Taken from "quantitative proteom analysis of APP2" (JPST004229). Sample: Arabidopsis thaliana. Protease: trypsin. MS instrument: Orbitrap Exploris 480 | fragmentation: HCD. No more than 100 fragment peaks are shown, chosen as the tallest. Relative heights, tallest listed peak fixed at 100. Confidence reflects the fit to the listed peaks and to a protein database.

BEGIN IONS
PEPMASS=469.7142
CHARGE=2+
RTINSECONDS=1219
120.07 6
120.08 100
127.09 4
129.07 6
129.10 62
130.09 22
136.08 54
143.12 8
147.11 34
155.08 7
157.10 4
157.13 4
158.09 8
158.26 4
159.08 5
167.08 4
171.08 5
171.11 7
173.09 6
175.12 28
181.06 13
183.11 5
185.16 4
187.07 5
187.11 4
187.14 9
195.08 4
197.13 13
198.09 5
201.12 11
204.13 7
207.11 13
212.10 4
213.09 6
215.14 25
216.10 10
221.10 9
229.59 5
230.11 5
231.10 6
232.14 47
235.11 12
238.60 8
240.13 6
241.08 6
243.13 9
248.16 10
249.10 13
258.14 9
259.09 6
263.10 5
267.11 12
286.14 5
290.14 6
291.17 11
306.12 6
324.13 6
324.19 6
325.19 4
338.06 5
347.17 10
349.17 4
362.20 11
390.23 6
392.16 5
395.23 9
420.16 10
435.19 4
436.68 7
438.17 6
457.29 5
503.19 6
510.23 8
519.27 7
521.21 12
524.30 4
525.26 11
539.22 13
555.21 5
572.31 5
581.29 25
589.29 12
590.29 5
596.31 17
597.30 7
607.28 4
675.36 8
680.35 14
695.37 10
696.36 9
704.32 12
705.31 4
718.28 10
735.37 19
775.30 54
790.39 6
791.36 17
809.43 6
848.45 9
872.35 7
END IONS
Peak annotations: y1 175.12, y2 290.14, y5 589.29, y6 704.32, y7 791.36, b2 235.11, y1-NH3 158.09, a2 207.11, imm. F 120.08
Shortlist:
#1 FSDGIEDR (almost certain, 98%)
Error: -0.3 ppm
Cleavages seen: 5 of 7
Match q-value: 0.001
Neutral mass: 937.414 Da
Residues whose order the peaks leave open: G4-E6